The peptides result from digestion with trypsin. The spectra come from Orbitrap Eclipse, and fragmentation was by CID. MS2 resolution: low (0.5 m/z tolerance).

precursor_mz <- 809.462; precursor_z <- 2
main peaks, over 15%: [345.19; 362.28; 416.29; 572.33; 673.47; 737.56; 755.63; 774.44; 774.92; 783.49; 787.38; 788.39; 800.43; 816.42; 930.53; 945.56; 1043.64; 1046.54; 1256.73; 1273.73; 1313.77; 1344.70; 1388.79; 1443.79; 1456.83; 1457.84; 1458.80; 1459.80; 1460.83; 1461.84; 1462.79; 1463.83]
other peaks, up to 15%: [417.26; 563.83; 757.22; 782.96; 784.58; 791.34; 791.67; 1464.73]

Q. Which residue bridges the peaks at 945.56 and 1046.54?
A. The gap is 100.98, which matches threonine (T), residue mass 101.05.

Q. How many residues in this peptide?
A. Length: 13 residues.

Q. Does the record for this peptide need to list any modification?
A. Yes - a TMTpro tag on the N-terminus.

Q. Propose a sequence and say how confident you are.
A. (+304.21)-GPLTEGALTEAVR, secure

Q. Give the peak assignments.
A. 345.19 y3; 816.42 y8; 945.56 y9; 1046.54 y10; 1256.73 y12; 362.28 b1; 572.33 b3; 673.47 b4; 930.53 b7; 1043.64 b8; 1273.73 b10; 1344.70 b11; 1443.79 b12; 800.43 parent-H2O^2+

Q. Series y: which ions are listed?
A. y3, y8, y9, y10 and y12.

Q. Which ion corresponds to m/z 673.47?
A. Ion: b4. m/z: 673.47. Corresponds to the first 4 residues (GPLT), charge 1+.

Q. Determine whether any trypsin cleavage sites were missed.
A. Count: 0.

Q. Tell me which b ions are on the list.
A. b1, b3, b4, b7, b8, b10, b11 and b12.